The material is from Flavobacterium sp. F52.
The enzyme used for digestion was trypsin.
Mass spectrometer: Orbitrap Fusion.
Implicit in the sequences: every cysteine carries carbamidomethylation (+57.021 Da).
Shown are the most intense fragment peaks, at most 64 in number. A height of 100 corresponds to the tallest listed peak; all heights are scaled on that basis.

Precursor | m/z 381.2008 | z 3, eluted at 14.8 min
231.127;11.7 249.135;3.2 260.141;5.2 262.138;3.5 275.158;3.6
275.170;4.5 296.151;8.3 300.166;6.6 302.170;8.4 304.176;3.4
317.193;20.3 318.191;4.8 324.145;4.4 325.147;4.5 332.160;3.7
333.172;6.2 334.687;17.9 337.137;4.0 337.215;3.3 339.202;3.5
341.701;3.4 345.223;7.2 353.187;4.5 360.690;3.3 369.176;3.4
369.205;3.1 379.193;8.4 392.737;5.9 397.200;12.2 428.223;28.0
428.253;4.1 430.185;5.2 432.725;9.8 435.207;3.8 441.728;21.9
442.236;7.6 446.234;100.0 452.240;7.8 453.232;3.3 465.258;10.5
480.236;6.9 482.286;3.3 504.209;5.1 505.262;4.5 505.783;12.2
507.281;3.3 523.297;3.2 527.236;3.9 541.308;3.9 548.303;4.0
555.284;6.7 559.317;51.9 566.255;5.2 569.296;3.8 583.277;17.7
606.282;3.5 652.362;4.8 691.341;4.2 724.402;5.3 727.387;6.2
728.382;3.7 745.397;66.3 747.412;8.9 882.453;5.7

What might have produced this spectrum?
MKHWIEAAR
ID confidence: 99%

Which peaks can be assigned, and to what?
446.234 -> y4 | 745.397 -> y6 | 559.317 -> y5 | 428.223 -> y4-H2O | 441.728 -> y7++ | 317.193 -> y3 | 583.277 -> b4 | 397.200 -> b3 | 505.783 -> y8++ | 432.725 -> y7-H2O++ | 379.193 -> b3-H2O | 296.151 -> HW-CO internal | 452.240 -> KHW internal | 555.284 -> a4 | 300.166 -> y3-NH3 | 727.387 -> y6-H2O | 882.453 -> y7 | 260.141 -> b2 | 566.255 -> b4-NH3 | 324.145 -> HW internal | 541.308 -> y5-H2O | 249.135 -> y6+++ | 369.205 -> a3